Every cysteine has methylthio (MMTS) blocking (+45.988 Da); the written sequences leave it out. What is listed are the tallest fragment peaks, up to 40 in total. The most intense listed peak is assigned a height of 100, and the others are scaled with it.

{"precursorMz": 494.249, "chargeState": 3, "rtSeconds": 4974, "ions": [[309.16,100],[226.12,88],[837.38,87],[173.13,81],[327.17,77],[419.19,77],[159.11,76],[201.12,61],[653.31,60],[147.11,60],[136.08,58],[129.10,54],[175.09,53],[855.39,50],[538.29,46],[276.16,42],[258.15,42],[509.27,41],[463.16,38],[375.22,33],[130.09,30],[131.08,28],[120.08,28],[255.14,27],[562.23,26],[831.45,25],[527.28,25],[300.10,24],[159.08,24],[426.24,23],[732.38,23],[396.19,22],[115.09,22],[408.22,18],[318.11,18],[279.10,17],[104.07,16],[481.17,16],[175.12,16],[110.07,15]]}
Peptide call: ISPQTVW[+15.9949]DYVEK
Confidence: probable, 90%
Other possibilities: none close
PTMs: oxidation on W7
Formula: C68H101N15O22
Theoretical neutral mass: 1479.7246 Da
Matched intensity: 72%
Backbone bonds with an ion: 9 of 11
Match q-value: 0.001
Organism: Homo sapiens
Residues whose order the peaks leave open: I1-S2, P3-Q4
Explained peaks: 147.11: y1, 276.16: y2, 375.22: y3, 538.29: y4, 653.31: y5, 855.39: y6, 201.12: b2, 426.24: b4, 527.28: b5, 129.10: y1-18, 130.09: y1-17, 258.15: y2-18, 837.38: y6-18, 419.19: y6-18^2+, 408.22: b4-18, 509.27: b5-18, 173.13: a2, 226.12: internal PQ, 279.10: internal DY, 309.16: internal PQT-18, 318.11: internal W[+15.9949]D, 327.17: internal PQT, 481.17: internal W[+15.9949]DY, 136.08: Imm-Y

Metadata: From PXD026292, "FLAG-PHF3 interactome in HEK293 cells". Sample: Homo sapiens. Experimental condition: strain: HEK293T; material: cells (anti-FLAG immunoprecipitate); time: 48 h after transfection. Enzymatic digestion was performed using trypsin. Tandem mass spectra were obtained on Q Exactive by means of HCD fragmentation.